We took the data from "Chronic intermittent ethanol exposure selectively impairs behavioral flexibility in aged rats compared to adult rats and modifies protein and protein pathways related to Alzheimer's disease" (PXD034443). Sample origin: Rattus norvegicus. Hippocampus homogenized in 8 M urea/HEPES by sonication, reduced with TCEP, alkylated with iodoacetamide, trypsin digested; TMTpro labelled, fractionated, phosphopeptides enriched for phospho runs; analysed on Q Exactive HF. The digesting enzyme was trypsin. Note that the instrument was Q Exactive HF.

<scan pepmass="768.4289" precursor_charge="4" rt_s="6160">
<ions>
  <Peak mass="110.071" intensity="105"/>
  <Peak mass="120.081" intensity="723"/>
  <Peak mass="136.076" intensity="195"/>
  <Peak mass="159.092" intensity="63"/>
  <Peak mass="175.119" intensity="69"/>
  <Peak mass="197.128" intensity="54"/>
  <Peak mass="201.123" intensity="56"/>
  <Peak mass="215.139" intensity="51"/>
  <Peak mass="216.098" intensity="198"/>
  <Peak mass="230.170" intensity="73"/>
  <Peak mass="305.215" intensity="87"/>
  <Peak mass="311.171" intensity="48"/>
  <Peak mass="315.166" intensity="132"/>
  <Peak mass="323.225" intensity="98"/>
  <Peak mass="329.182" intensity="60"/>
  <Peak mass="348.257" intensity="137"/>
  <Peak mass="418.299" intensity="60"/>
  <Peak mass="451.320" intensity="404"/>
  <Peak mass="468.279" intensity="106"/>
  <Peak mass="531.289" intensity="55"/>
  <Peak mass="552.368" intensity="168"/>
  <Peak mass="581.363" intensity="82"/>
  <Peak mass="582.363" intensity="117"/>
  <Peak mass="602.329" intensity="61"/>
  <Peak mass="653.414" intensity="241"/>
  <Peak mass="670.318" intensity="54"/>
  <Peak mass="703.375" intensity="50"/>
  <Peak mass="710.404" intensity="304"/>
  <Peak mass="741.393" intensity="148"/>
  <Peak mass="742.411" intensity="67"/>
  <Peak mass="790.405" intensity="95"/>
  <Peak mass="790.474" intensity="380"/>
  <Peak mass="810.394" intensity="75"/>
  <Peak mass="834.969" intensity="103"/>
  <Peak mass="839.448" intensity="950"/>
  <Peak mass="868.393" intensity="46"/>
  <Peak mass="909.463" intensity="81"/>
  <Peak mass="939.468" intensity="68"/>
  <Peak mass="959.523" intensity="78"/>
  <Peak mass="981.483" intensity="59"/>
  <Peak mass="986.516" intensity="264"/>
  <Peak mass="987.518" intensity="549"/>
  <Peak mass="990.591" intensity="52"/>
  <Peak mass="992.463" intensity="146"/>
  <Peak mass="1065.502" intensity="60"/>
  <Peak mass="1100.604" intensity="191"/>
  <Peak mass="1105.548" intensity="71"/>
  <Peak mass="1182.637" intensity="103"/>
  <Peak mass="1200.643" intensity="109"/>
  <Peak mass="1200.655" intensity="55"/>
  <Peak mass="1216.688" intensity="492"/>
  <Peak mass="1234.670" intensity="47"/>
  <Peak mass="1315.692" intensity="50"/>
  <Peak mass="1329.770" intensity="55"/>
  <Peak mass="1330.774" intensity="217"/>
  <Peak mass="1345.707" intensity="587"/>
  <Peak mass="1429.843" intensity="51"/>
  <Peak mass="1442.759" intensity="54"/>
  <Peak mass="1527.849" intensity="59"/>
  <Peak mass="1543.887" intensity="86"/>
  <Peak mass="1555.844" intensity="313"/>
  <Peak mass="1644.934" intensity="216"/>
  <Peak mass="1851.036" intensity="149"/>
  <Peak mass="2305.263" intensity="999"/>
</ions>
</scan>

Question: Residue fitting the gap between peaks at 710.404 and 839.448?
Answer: Difference 129.044, in line with glutamate (E) (residue mass 129.043).

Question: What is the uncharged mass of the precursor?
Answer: With 1.00728 as the proton mass, (m/z − 1.00728) × 4 = 3069.686 Da.

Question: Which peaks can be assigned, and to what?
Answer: 451.32 (y(1)) | 552.37 (y(2)) | 653.41 (y(3)) | 790.47 (y(4)) | 990.59 (y(6)) | 1216.69 (y(8)) | 1329.77 (y(9)) | 468.28 (b(1)) | 581.36 (b(2)) | 710.40 (b(3)) | 839.45 (b(4)) | 986.52 (b(5)) | 1200.64 (b(7)) | 1182.64 (b(7)-H2O) | 197.13 (int(IT-H2O)) | 201.12 (int(TV)) | 215.14 (int(IT)) | 216.10 (int(TN)) | 311.17 (int(ITN-H2O)) | 315.17 (int(TNV)) | 329.18 (int(ITN)) | 110.07 (Imm-H) | 120.08 (Imm-F) | 136.08 (Imm-Y) | 305.22 (tag ion)

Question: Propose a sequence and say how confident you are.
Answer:
1. [TMTpro]-YLEEFITNITNVLPETVHTTK[TMTpro] | 99%

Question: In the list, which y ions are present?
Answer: y1, y2, y3, y4, y6, y8 and y9.